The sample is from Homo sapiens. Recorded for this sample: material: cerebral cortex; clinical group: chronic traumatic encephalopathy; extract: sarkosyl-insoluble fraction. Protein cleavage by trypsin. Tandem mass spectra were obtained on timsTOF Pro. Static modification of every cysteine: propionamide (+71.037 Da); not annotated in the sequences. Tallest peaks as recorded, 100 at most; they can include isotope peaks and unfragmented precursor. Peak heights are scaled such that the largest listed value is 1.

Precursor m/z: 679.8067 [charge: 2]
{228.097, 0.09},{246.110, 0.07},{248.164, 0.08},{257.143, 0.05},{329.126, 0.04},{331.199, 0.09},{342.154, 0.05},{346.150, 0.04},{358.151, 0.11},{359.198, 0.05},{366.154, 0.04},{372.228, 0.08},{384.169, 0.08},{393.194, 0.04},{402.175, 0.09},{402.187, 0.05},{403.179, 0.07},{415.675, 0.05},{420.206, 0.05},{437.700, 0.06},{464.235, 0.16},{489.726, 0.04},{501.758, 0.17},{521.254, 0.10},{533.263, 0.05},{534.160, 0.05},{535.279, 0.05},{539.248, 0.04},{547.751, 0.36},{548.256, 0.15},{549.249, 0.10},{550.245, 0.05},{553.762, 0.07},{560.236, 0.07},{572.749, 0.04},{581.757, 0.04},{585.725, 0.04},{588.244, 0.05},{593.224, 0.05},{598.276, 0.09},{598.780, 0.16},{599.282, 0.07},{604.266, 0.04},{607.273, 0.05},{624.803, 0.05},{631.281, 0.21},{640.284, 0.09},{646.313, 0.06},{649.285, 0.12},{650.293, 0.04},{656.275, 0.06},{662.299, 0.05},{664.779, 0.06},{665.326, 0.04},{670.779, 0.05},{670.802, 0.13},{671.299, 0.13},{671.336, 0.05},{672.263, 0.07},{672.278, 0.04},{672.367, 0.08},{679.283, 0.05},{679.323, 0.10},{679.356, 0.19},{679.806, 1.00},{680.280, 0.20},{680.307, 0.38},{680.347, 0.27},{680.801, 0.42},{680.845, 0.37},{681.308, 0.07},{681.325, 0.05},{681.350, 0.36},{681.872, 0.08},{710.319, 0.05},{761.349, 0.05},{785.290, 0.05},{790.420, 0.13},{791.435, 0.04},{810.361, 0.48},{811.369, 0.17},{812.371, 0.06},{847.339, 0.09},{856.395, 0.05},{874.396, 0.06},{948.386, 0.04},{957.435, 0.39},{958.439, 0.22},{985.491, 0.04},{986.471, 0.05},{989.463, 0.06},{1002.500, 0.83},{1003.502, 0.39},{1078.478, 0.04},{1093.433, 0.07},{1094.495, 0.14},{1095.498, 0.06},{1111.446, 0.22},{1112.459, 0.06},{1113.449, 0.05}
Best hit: YTHFTCATDTK (99%)
Elemental formula: C59H87N15O20S | Bond coverage: 7 of 10 | Order not fixed by the main ion series: T5-C6, T8-D9, T10-K11
Matched peaks: 679.806 parent++, 810.361 y7, 957.435 y8, 680.307 parent++ isotope, 547.751 y9++, 1111.446 b9, 958.439 y8 isotope, 811.369 y7 isotope, 464.235 y4, 548.256 y9++ isotope, 1094.495 y9, 671.299 parent-NH3++, 670.802 parent-H2O++, 549.249 b4, 521.254 a4, 402.175 b3, 598.276 y10++, 384.169 b3-H2O, 248.164 y2, 1093.433 b9-H2O, 812.371 y7 2nd isotope, 1095.498 y9 isotope, 535.279 y5, 539.248 y9-NH3++